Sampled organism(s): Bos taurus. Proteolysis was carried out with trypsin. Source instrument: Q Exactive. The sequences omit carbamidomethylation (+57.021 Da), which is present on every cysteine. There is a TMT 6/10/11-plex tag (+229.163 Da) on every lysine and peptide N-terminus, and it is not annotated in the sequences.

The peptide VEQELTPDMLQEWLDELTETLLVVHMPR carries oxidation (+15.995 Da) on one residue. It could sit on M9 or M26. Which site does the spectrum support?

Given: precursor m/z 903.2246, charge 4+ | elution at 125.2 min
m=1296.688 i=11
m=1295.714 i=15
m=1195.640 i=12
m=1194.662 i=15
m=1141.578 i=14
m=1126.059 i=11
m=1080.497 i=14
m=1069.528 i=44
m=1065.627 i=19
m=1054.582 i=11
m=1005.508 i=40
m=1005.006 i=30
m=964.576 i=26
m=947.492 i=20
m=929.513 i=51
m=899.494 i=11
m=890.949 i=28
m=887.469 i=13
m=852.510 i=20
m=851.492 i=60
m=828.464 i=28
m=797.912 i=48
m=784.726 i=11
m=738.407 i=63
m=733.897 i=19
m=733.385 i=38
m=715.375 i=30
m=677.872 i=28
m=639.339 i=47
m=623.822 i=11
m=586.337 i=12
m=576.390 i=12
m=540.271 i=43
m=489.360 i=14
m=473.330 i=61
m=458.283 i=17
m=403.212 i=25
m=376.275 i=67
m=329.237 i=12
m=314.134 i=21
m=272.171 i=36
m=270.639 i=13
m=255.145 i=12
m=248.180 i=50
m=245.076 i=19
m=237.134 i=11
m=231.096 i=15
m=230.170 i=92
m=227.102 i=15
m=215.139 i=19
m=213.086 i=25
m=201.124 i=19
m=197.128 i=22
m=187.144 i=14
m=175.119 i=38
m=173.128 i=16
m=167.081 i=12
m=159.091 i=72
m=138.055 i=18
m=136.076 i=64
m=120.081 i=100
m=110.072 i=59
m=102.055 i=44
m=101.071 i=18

The modification is placed on M9, which gives VEQELTPDM[Oxidation]LQEWLDELTETLLVVHMPR. y5 at 639.339, y6 at 738.407 and y7 at 851.492 will fit M9 but will not fit M26.

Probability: 85%
Marked peaks:
m/z 230.170: cleaved tag
m/z 159.091: imm W
m/z 738.407: y6
m/z 851.492: y7
m/z 110.072: imm H
m/z 929.513: b6
m/z 639.339: y5
m/z 102.055: imm E
m/z 540.271: y4
m/z 175.119: y1
m/z 272.171: y2
m/z 715.375: b4
m/z 828.464: b5
m/z 964.576: y8
m/z 403.212: y3
m/z 314.134: internal TPD
m/z 1065.627: y9
m/z 101.071: imm Q
m/z 458.283: b2
m/z 1295.714: y11
m/z 1194.662: y10
m/z 270.639: y4++
m/z 329.237: b1
m/z 586.337: b3
m/z 255.145: y2-NH3